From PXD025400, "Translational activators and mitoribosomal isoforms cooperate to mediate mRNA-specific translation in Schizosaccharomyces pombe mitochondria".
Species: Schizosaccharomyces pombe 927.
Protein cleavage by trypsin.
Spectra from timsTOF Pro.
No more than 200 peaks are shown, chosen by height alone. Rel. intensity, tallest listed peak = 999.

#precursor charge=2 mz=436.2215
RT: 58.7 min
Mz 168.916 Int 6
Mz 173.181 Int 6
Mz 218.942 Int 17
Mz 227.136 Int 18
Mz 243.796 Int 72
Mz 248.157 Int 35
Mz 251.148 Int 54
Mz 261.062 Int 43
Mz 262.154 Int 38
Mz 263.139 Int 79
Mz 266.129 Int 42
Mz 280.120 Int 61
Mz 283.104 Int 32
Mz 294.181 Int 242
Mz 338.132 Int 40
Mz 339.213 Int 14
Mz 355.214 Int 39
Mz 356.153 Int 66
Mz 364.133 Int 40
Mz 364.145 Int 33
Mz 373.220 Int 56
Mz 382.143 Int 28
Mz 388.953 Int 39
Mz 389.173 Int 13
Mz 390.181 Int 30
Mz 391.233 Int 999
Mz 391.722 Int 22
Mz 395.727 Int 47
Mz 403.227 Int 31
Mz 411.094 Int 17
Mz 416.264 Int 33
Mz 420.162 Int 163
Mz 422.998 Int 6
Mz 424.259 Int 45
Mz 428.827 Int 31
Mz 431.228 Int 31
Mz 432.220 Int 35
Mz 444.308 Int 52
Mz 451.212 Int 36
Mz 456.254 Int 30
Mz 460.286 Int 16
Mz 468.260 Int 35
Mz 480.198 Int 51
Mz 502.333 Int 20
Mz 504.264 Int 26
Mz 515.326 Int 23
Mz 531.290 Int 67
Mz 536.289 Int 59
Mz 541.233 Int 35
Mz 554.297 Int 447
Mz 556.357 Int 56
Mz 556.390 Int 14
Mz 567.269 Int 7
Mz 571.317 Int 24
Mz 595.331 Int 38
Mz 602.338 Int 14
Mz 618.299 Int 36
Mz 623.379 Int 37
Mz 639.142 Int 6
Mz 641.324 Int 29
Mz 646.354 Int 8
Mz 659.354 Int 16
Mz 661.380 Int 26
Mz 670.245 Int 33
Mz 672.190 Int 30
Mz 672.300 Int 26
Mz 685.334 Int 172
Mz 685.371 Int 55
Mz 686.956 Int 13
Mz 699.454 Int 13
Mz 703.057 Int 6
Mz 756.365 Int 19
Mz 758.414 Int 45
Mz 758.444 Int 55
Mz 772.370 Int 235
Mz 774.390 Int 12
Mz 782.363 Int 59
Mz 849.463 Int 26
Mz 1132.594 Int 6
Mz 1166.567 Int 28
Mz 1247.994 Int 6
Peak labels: 294.181 [y2], 391.233 [y3], 554.297 [y4], 685.334 [y5], 772.370 [y6], 373.220 [y3-H2O], 536.289 [y4-H2O], 364.133 [internal-SMY-H2O], 382.143 [internal-SMY]
Ranking: {"VSMYPFK": 0.99}
Modifications: none
Elemental formula: C42H62N8O10S
Calculated mass: 870.4310 Da
Explained intensity: 49%
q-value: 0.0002
From protein: Dolichyl-diphosphooligosaccharide--protein glycosyltransferase subunit 3 (ost3, Q8TFH3)
Residues: 300-306
Taxon: Schizosaccharomyces pombe
Order not shown by the fragments: F6-K7